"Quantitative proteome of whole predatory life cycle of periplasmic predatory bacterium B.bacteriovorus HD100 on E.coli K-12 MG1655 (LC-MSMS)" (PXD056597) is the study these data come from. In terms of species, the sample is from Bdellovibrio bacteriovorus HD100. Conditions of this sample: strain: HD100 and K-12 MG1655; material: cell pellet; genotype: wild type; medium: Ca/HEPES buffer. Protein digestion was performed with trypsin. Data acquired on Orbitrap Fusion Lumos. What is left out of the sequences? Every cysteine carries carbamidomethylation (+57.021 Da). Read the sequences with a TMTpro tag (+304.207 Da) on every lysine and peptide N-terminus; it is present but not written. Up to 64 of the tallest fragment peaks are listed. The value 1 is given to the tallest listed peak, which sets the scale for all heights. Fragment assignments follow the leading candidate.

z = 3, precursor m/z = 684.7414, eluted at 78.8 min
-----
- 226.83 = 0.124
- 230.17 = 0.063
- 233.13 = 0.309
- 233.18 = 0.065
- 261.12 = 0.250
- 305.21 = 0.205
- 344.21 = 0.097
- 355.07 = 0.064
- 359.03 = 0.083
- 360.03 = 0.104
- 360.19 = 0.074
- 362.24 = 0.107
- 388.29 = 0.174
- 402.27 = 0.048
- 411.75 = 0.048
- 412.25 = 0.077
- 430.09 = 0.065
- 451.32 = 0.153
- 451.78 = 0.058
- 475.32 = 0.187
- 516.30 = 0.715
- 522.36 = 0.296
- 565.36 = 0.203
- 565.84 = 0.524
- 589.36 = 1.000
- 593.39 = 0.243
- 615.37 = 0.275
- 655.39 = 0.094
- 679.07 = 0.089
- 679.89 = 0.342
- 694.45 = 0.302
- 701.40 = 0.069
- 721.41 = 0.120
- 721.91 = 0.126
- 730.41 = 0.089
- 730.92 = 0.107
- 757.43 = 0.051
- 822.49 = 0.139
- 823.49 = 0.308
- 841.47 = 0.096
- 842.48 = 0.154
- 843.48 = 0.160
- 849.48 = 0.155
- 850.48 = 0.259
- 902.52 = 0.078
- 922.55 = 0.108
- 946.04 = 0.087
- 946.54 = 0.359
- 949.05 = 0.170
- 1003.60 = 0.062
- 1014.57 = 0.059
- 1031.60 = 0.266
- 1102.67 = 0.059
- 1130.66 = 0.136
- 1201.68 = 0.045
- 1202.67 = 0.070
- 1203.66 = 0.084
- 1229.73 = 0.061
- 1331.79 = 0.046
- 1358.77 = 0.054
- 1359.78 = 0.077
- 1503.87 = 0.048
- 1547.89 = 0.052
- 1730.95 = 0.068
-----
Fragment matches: 305.21 is intact tag; 412.25 is y5^2; 451.78 is b5^2; 516.30 is b6^2; 522.36 is y2; 565.84 is b7^2; 593.39 is y3; 615.37 is b8^2; 679.07 is parent-NH3^3; 679.89 is b9^2; 701.40 is b3-NH3; 721.41 is b10-H2O^2; 721.91 is b10-H2O^2+i; 730.41 is b10^2; 730.92 is b10^2+i; 823.49 is y5; 922.55 is y6; 1003.60 is a6; 1014.57 is b6-NH3; 1031.60 is b6; 1102.67 is a7; 1130.66 is b7; 1229.73 is b8; 1358.77 is b9; 1359.78 is b9+i
Call: RWALAEVVETAKA
Estimated confidence: 99%
PTMs: only the fixed ones | Taxon: Bdellovibrio bacteriovorus | Order not shown by the fragments: R1-A5, K12-A13